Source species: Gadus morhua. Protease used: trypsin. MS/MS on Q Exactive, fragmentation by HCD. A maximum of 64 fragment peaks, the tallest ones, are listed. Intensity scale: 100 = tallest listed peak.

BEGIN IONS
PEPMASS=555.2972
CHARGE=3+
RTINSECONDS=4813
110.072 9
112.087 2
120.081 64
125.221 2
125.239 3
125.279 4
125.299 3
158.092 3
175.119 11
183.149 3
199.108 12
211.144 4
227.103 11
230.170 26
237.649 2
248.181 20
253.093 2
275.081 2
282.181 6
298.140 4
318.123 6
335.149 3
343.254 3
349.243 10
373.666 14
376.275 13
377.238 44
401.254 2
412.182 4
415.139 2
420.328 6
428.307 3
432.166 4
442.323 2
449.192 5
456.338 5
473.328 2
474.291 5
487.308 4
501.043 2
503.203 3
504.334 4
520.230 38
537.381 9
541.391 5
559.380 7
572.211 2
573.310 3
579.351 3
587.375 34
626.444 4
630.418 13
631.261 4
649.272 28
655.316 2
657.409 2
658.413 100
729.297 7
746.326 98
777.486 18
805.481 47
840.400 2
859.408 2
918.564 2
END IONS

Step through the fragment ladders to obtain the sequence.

The precursor sits at m/z 555.2972 with charge 3+, so the neutral mass is 1662.870 Da.

y fragments, read from the C-terminus, starting with one water and one proton (19.018):
y1 175.119: +156.101 = R
y2 335.149: +160.030 = C(+57.02)
y3 449.192: +114.043 = N
y4 520.230: +71.038 = A
y5 649.272: +129.042 = E
y6 746.326: +97.054 = P
y7 859.408: +113.082 = L/I
MH+ - last y ion: 804.47 = a gap, not read here

b ions read from the N-terminal end; the starting point is a proton (1.007):
b1 377.238: +376.231 = F with the terminal +229.16
b2 474.291: +97.053 = P
b3 587.375: +113.084 = L/I
b4 658.413: +71.038 = A
b5 805.481: +147.068 = F
b6 918.564: +113.083 = L/I

Matched to (tmt)-FPLAFIPEANC(cam)R, 1662.875 Da calc. The masses do not tell L from I, so that choice is not read from the ladders.

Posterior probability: 99%
Explained peaks: y1 175.119; y2 335.149; y3 449.192; y4 520.230; y5 649.272; y6 746.326; y6^2 373.666; y7 859.408; b1 377.238; b2 474.291; b3 587.375; b4 658.413; b5 805.481; b6 918.564; y1-NH3 158.092; y2-NH3 318.123; y3-NH3 432.166; y4-NH3 503.203; y5-H2O 631.261; y6-NH3 729.297; a1 349.243; a3 559.380; a4 630.418; a5 777.486; internal PL-CO 183.149; internal PE-CO 199.108; internal PL 211.144; internal PE 227.103; internal NC(cam) 275.081; internal PLA 282.181; internal PEA 298.140; internal PEAN 412.182; internal PEANC(cam) 572.211; imm R-NH3 112.087; imm F 120.081; intact tag 230.170